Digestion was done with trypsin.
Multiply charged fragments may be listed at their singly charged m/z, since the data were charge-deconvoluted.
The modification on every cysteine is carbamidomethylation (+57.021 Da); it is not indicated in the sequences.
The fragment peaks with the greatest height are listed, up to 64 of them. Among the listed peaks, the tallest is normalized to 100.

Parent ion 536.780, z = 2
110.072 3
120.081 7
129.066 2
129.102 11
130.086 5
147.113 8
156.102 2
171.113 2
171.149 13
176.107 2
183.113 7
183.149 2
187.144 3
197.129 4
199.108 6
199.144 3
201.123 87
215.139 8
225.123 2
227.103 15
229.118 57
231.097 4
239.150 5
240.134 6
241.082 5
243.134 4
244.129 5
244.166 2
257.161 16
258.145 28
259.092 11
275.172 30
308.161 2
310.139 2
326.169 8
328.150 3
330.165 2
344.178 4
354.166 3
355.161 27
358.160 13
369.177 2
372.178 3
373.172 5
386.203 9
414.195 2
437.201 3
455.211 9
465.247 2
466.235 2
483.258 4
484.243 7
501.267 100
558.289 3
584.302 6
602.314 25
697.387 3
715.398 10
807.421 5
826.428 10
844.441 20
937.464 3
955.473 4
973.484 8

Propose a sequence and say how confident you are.
* VEELTPEQK (0.99)

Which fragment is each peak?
{"y1-H2O": 129.10, "y1-NH3": 130.09, "y1": 147.11, "int TP-CO": 171.11, "int LT-CO": 187.14, "int LT-H2O": 197.13, "int TP": 199.11, "a2": 201.12, "int LT": 215.14, "int EL-H2O": 225.12, "int PE": 227.10, "b2": 229.12, "int EE-CO": 231.10, "int EE-H2O": 241.08, "int EL": 243.13, "y2-H2O": 257.16, "y2-NH3": 258.15, "int EE": 259.09, "y2": 275.17, "int TPE-H2O": 310.14, "int TPE": 328.15, "a3": 330.17, "int EEL-H2O": 354.17, "int PEQ": 355.16, "b3": 358.16, "int EEL": 372.18, "y3-H2O": 386.20, "y4-H2O": 483.26, "y4-NH3": 484.24, "y4": 501.27, "y5-H2O": 584.30, "y5": 602.31, "y6-H2O": 697.39, "y6": 715.40, "y7-H2O": 826.43, "y7": 844.44, "y8-H2O": 955.47, "y8": 973.48}

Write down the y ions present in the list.
y1, y2, y4, y5, y6, y7 and y8.

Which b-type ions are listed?
b2 and b3.

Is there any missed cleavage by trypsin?
Missed sites: 0.

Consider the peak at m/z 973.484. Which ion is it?
m/z 973.484 corresponds to y8, i.e. the last 8 residues (EELTPEQK), charge 1+.